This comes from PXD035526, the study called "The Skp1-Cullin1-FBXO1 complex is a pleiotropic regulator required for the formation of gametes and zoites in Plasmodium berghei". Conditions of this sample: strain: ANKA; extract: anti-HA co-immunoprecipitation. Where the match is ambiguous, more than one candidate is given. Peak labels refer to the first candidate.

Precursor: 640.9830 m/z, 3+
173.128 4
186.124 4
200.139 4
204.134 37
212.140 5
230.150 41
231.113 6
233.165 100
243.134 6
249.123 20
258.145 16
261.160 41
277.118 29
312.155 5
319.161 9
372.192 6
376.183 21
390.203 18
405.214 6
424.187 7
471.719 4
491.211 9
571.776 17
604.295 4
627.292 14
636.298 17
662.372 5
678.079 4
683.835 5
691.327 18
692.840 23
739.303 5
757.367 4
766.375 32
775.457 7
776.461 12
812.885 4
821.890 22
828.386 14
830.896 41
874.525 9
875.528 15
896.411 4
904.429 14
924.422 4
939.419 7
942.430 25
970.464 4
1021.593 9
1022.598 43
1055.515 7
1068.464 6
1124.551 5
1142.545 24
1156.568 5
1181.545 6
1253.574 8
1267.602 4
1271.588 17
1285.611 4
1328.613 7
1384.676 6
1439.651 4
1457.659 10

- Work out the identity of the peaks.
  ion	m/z
y2 +GK	204.134
y3 +N(deam)	319.161
y4 +G	376.183
y5 +D	491.211
y6 +L	604.295
y7 +S	691.327
y8 +H	828.386
y9 +N	942.430
y9++	471.719
y10 +I	1055.515
y11 +S	1142.545
y11++	571.776
y12 +E	1271.588
y12++	636.298
y13 +L	1384.676
y13++	692.840
y14++ +F	766.375
y15++ +E	830.896
y16++ +F	904.429
b2 +LF	261.160
b3 +E	390.203
y2-H2O	186.124
y9-H2O	924.422
y12-H2O	1253.574
y12-H2O++	627.292
y13-H2O++	683.835
y14-H2O++	757.367
y15-H2O++	821.890
b3-H2O	372.192
a2	233.165
internal-LE	243.134
internal-FE-CO	249.123
internal-FE	277.118
internal-FEF	424.187

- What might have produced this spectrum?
  LFEFLESINHSLDGN(deam)GK (prob. 99%)

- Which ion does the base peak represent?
  The peak at m/z 233.165 comes from a2, that is, the first 2 residues (LF), charge 1+, minus CO.

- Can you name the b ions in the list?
  b2 and b3.

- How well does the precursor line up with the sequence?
  The calculated m/z equals 640.9828; accordingly, the error equals +0.3 ppm.

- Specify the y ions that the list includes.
  y2, y3, y4, y5, y6, y7, y8, y9, y10, y11, y12, y13, y14, y15 and y16.